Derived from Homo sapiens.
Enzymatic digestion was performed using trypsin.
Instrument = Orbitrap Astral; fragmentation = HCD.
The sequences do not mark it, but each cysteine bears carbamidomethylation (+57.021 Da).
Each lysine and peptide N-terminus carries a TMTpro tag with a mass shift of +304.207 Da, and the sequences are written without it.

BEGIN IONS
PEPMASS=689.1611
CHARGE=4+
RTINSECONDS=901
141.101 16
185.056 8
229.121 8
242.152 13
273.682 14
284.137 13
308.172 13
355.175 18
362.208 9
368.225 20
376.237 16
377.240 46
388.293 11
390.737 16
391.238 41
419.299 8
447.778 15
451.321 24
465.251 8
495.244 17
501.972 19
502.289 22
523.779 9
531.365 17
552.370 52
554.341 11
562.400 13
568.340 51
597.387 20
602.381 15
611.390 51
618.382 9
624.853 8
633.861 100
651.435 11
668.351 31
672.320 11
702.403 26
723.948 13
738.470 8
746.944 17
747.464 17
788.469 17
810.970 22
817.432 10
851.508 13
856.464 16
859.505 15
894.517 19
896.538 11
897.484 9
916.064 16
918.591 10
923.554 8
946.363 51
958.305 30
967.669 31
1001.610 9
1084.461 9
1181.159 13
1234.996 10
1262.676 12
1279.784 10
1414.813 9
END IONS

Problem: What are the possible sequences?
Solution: LQPHLLEMLIQLPANSVTK (near certain, 99%)

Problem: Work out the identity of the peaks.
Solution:
390.737  b4^2
451.321  y1
502.289  y7-NH3^2
552.370  y2
568.340  b7^2
624.853  b8-H2O^2
633.861  b8^2
651.435  y3
738.470  y4
746.944  b10^2
810.970  b11^2
923.554  y6

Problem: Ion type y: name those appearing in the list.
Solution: y1, y2, y3, y4 and y6.

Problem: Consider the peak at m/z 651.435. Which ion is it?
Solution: Assignment for m/z 651.435: y3, i.e. the last 3 residues (VTK), charge 1+.